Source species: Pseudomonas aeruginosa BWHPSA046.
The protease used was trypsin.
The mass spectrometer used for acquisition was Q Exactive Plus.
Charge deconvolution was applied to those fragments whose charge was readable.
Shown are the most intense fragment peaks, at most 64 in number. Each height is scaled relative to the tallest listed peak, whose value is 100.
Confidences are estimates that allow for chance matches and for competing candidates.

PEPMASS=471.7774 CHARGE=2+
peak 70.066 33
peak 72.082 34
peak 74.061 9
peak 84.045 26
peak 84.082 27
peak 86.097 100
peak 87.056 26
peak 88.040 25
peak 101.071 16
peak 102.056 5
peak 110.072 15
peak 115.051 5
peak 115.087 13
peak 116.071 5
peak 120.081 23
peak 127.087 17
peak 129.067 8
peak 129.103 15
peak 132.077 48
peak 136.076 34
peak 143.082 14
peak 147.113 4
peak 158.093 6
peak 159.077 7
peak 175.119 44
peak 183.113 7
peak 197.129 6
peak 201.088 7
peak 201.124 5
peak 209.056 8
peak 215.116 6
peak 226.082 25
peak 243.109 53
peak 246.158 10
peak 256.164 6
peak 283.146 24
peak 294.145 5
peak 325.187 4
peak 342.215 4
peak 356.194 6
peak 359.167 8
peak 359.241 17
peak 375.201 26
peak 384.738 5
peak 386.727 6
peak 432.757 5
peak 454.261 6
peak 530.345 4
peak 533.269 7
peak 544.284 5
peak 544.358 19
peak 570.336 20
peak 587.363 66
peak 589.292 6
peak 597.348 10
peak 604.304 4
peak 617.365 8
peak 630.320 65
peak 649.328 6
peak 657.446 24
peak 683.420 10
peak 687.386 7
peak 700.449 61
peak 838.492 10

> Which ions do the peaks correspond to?
| m/z | ion |
|---|---|
| 84.045 | imm(Q-NH3) |
| 86.097 | imm(L/I) |
| 87.056 | a1 |
| 101.071 | imm(Q) |
| 158.093 | y1-NH3 |
| 175.119 | y1 |
| 215.116 | a2 |
| 226.082 | b2-NH3 |
| 243.109 | b2 |
| 246.158 | y2 |
| 342.215 | y3-NH3 |
| 356.194 | b3 |
| 359.241 | y3 |
| 530.345 | y4 |
| 570.336 | y5-NH3 |
| 587.363 | y5 |
| 683.420 | y6-NH3 |
| 700.449 | y6 |

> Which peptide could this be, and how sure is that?
#1 NQIGK(+43.01)LAR (fairly confident)

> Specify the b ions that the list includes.
b2 and b3.